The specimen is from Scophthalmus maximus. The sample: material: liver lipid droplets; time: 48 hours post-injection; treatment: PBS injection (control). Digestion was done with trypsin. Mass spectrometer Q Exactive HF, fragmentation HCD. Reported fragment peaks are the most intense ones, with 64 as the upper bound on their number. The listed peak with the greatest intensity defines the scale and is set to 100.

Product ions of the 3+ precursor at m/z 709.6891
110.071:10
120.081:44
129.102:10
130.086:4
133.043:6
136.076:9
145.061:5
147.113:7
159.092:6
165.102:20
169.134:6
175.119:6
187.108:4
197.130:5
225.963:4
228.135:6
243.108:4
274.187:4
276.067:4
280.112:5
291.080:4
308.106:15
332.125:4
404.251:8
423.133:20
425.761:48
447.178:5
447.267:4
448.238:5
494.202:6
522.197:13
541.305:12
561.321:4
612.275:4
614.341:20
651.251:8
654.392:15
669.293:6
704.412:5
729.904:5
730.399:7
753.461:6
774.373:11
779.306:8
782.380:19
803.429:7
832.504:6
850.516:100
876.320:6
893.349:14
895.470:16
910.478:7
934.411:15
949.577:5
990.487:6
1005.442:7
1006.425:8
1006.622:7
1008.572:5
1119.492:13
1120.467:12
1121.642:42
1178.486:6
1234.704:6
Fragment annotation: 110.071: imm H, 120.081: imm F, 129.102: y1-H2O, 130.086: y1-NH3, 133.043: imm C(cam), 145.061: internal SG, 147.113: y1, 169.134: internal VP-CO, 197.130: internal VP, 228.135: internal NL, 243.108: internal QN, 276.067: internal C(+57.02)D, 280.112: a2, 308.106: b2, 404.251: y4, 423.133: b3, 425.761: y8^2, 522.197: b4, 541.305: y5, 561.321: y11^2, 651.251: b5, 654.392: y6, 729.904: y14-H2O^2, 730.399: y14-NH3^2, 753.461: y7, 779.306: b6, 803.429: y15^2, 832.504: y8-H2O, 850.516: y8, 876.320: b7-NH3, 893.349: b7, 910.478: y17^2, 949.577: y9, 990.487: y18^2, 1006.425: b8, 1006.622: y10, 1121.642: y11, 1178.486: b10, 1234.704: y12
Candidates:
1. FC(+57.02)DVEQNLN(+0.98)GVPVLHSGLK | 99%
Mods: carbamidomethylation on C2 and deamidation on N9
Precursor error: -0.5 ppm
Matched intensity: 70%
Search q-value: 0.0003
Observed mass: 2126.045 Da
Order not shown by the fragments: S16-L18